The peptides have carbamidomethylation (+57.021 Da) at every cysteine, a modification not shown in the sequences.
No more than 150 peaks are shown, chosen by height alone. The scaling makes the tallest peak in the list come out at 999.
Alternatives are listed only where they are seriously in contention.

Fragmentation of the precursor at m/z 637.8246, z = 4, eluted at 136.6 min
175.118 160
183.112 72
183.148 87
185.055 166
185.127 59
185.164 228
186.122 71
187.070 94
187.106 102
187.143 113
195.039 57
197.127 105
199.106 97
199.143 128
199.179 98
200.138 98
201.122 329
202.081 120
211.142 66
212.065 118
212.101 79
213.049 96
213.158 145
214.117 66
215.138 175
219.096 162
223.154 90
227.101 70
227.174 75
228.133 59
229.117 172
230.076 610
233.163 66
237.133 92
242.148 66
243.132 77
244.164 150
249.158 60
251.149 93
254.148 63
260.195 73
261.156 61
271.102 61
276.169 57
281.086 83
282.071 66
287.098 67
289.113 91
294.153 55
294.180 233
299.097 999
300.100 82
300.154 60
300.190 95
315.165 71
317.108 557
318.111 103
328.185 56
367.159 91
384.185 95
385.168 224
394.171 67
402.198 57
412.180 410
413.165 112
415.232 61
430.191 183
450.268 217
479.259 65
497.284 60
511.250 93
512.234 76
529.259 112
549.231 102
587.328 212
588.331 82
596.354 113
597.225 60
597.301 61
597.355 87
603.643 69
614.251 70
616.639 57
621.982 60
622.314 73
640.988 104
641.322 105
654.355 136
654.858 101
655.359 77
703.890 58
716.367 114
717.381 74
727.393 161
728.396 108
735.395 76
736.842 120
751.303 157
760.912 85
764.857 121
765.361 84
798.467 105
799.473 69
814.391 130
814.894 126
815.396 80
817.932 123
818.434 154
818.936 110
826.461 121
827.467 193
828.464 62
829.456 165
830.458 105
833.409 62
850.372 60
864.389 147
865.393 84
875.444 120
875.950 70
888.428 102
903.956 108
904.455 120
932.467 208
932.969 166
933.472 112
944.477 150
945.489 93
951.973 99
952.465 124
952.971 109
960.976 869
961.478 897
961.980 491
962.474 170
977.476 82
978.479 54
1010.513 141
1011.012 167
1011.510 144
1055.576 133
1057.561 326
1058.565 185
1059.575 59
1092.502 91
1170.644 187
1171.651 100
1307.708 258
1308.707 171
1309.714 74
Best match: DNSLVVGGGDNNVHILDLEHGVFK (prob. 99%)
PTMs: none; Chemical formula: C111H174N32O37; Calculated mass: 2547.2718 Da; Error: -1.0 ppm; Bonds covered: 21 of 23; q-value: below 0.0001; Taxon: Sparus aurata; Measured neutral mass: 2547.269 Da
Identified fragments: 299.10 b3-H2O, 961.48 y18++ isotope, 960.98 y18++, 230.08 b2, 317.11 b3, 961.98 y18++ 2nd isotope, 412.18 b4-H2O, 201.12 internal SL, 1057.56 y9, 1307.71 y11, 294.18 y2, 185.16 internal LV-CO, 450.27 y4, 587.33 y5, 932.47 y17++, 1170.64 y10, 1058.57 y9 isotope, 430.19 b4, 215.14 internal LE-CO, 229.12 internal LD, 1308.71 y11 isotope, 962.47 y18++ 3rd isotope, 1011.01 y19++ isotope, 932.97 y17++ isotope, 829.46 y7, 818.43 y14++ isotope, 944.48 y8, 213.16 internal LV, 1011.51 y19++ 2nd isotope, 1010.51 y19++, 654.36 y11++, 199.14 internal VV, 817.93 y14++, 202.08 a2, 875.44 y15++, 904.46 y16++ isotope, 212.07 b2-H2O, 716.37 y6, 413.17 b4-NH3, 933.47 y17++ 2nd isotope, 529.26 b5, 818.94 y14++ 2nd isotope, 903.96 y16++, 197.13 y3++, 641.32 y18+++ isotope, 830.46 y7 isotope, 640.99 y18+++, 318.11 b3 isotope, 654.86 y11++ isotope, 1171.65 y10 isotope, 951.97 y18-H2O++, 199.18 internal IL-CO, 213.05 b2-NH3, 300.19 internal SLV, 945.49 y8 isotope, 251.15 internal HI, 511.25 b5-H2O, 237.13 internal VH, 289.11 a3, 223.15 internal HI-CO, 760.91 y13++, 588.33 y5 isotope, 300.10 b3-H2O isotope, 243.13 internal LE, 655.36 y11++ 2nd isotope, 512.23 b5-NH3, 227.17 internal IL, 1309.71 y11 2nd isotope, 622.31 y17+++ isotope, 183.11 internal SL-H2O, 315.17 internal NSL, 186.12 internal NV-CO, 875.95 y15++ isotope, 287.10 internal GDN, 214.12 internal NV, 479.26 internal HILD, 415.23 y7++, 621.98 y17+++, 1059.58 y9 2nd isotope, 703.89 y12++, 276.17 y2-H2O, 402.20 a4, 294.15 internal HGV

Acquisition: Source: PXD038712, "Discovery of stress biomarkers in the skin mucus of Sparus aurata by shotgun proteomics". Organism: Sparus aurata. The sample: material: skin mucus; treatment: hypoxia. Peptides were generated by digestion with trypsin. The instrument was Q Exactive.